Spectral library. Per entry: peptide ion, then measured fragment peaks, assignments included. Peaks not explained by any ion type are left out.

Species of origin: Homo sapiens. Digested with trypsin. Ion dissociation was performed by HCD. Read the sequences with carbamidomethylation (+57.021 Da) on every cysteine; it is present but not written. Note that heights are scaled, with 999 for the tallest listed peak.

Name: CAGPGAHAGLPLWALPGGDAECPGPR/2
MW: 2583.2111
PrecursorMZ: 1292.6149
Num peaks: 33
409.218 78 y4-NH3
426.244 138 y4
586.275 181 y5
623.270 101 a7
651.264 271 b7
694.309 97 a8
722.299 340 b8
779.327 221 b9
786.356 379 y7
864.412 162 a10
892.408 966 b10
1036.016 131 y20++
1102.554 153 b12
1112.479 914 y11
1148.572 73 y23++
1149.070 136 y23++ isotope
1177.078 164 y24++
1225.565 227 y12
1283.618 149 parent-H2O++
1284.105 375 parent-NH3++
1288.614 168 b13
1296.594 276 y13
1359.655 197 b14
1472.746 387 b15
1482.690 183 y14
1595.781 65 y15
1692.817 999 y16
1798.849 82 b19
1799.863 103 b19 isotope
1805.920 124 y17
1862.925 273 y18
1933.962 213 y19
2071.014 74 y20
ID confidence: 99%